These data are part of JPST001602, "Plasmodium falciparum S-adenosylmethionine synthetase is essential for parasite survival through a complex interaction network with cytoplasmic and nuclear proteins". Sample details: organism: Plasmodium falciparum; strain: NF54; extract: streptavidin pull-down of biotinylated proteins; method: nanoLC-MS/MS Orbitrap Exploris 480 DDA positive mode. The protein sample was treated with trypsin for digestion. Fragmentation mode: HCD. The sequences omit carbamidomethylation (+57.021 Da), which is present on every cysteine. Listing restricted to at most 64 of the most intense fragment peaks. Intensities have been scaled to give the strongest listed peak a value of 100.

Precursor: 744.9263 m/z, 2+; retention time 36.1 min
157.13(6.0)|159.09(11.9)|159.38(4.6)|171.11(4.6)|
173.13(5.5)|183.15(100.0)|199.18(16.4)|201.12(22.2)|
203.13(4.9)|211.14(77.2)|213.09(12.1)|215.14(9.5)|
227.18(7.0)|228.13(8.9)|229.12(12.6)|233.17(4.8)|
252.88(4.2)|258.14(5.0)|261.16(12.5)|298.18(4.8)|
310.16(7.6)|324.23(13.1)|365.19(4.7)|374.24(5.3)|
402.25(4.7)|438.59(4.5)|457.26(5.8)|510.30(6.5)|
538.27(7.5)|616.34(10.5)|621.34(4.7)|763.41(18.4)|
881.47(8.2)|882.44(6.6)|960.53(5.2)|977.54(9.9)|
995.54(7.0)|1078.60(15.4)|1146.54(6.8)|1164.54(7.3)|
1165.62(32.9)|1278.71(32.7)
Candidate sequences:
#1 PIISTTLFNQLNK | near certain, 99%
PTMs: none | Backbone bonds with an ion: 8 of 12 | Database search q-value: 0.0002 | Measured neutral mass: 1487.838 Da | Order taken from the database: P1-I2, T6-L7, N9-Q10, N12-K13
Peak annotations: 173.13 = IS-28 internal, 183.15 = a2, 199.18 = II-28 internal, 201.12 = IS internal, 211.14 = b2, 215.14 = TL internal, 227.18 = II internal, 228.13 = LN internal, 261.16 = y2, 324.23 = b3, 374.24 = y3, 616.34 = y5, 763.41 = y6, 977.54 = y8, 1078.60 = y9, 1165.62 = y10, 1278.71 = y11